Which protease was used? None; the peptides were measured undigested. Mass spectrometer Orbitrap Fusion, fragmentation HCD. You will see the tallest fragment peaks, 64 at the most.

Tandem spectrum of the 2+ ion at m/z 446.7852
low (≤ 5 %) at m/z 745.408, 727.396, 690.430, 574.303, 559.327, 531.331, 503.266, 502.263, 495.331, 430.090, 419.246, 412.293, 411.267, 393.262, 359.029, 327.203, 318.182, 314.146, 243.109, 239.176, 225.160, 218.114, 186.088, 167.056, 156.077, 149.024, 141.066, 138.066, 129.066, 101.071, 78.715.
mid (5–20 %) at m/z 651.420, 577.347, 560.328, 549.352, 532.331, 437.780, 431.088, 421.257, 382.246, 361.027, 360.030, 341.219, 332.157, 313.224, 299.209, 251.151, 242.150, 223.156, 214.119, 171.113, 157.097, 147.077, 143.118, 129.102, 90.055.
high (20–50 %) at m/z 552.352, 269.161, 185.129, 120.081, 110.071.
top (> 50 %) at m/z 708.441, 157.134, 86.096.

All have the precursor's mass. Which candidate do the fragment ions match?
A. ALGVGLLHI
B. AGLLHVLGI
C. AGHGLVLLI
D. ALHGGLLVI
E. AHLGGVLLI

A fits best. Matches among the b and y ions: 10 for A, 4 for B, 2 for C, 3 for D and 1 for E.

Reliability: 0.99
Peak annotations:
708.441: y7
157.134: a2
86.096: immonium L/I
185.129: b2
269.161: y2
552.352: y5
110.071: immonium H
242.150: b3
313.224: a4
129.102: internal GV-CO
251.151: y2-H2O
341.219: b4
382.246: y3
651.420: y6
214.119: internal GVG
437.780: p-H2O²⁺
421.257: internal GLLH
157.097: internal GV
411.267: y8²⁺
495.331: y4
327.203: internal LGVG
Apparently also in the isolation window: GLFAGLGGAGA, 2+, precursor 445.74. Ions: y1 90.055, y2 147.077, b2 171.113, y3 218.114, b3 318.182, y5 332.157, y7 502.263, b6 559.327